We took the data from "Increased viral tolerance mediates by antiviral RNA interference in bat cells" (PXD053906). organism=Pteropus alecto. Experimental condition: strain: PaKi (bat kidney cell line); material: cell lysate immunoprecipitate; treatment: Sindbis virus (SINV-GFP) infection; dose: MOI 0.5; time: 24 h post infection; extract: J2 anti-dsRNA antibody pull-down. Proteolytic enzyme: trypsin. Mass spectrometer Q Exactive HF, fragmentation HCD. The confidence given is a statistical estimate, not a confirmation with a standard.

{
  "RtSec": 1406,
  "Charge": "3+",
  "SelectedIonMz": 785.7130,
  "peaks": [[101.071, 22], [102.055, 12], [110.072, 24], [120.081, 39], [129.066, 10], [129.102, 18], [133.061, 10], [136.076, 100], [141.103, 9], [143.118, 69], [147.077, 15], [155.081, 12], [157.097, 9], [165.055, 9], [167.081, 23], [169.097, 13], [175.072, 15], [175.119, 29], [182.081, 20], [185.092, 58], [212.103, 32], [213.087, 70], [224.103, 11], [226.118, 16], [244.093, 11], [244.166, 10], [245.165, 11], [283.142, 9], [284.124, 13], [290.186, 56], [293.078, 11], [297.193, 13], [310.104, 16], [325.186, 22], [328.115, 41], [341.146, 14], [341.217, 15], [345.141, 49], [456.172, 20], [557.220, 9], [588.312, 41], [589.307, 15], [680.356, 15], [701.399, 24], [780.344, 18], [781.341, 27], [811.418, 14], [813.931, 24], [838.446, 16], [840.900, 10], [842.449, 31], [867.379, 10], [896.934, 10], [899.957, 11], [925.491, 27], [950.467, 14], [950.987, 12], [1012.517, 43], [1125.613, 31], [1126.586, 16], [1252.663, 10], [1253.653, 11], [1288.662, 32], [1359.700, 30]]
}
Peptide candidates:
- DPDQTDGPGLAYLSSHIANVER [0.99]
Chemical formula: C100H155N29O37 | Mass error: +1.4 ppm | Matched intensity: 62% | From protein: Gelsolin (PAL_GLEAN10009800, L5K9J1) | Protein positions: 398-419 | Taxon: Pteropus alecto | Precursor neutral mass: 2354.117 Da
Ions assigned: 101.071 [imm Q] | 102.055 [imm E] | 110.072 [imm H] | 136.076 [imm Y] | 147.077 [internal SS-CO] | 155.081 [internal GP] | 175.072 [internal SS] | 175.119 [y1] | 185.092 [a2] | 212.103 [internal GPG] | 213.087 [b2] | 244.093 [internal DQ] | 310.104 [b3-H2O] | 325.186 [internal GPGL] | 328.115 [b3] | 341.146 [internal PDQ] | 345.141 [internal DQT] | 456.172 [b4] | 557.220 [b5] | 588.312 [y5] | 680.356 [y12^2] | 701.399 [y6] | 813.931 [y15^2] | 838.446 [y7] | 842.449 [y16^2] | 899.957 [y17^2] | 925.491 [y8] | 1012.517 [y9] | 1125.613 [y10] | 1288.662 [y11] | 1359.700 [y12]